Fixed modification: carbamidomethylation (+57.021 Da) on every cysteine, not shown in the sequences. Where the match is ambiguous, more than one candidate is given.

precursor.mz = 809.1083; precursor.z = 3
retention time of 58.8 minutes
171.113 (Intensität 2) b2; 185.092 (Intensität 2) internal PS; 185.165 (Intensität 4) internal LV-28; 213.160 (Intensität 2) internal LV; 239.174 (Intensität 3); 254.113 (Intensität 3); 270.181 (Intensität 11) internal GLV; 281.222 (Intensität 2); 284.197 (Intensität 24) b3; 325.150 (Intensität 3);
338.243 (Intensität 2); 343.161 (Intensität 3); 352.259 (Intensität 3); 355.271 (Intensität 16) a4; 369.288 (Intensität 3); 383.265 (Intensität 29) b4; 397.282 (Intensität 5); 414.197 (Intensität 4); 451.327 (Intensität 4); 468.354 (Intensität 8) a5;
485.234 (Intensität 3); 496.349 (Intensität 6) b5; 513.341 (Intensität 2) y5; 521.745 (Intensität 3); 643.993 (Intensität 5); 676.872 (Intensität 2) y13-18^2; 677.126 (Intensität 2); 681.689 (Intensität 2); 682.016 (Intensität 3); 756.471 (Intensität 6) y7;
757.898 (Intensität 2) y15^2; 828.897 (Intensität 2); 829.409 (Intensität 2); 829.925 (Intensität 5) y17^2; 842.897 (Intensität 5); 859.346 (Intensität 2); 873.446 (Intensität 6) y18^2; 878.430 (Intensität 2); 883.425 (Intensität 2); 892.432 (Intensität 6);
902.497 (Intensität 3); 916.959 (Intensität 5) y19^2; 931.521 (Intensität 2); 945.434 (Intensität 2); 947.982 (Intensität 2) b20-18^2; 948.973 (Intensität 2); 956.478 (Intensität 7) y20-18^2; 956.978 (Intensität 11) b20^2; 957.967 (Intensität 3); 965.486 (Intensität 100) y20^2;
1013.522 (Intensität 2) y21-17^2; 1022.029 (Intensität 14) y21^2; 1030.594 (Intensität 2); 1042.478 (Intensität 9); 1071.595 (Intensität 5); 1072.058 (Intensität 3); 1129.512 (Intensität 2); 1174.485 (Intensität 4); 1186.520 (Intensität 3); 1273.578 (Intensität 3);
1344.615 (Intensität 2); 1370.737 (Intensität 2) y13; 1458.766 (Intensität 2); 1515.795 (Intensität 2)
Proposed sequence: LGLVIPSSGSGSGNQSIDRSGPLVK
Posterior probability: 99%
Molecular formula: C103H177N31O36; Calculated mass: 2424.2973 Da; From protein: Zinc finger and BTB domain-containing protein 21 (ZBTB21, Q9ULJ3); Protein positions: 313-337

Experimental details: Sample source (organism): Homo sapiens. Sample conditions: strain: U2OS; treatment: hydroxyurea; time: 24 h; extract: His10-SUMO-2 conjugate purification (denaturing). The enzyme used for digestion was trypsin. The peptide ions were fragmented by HCD.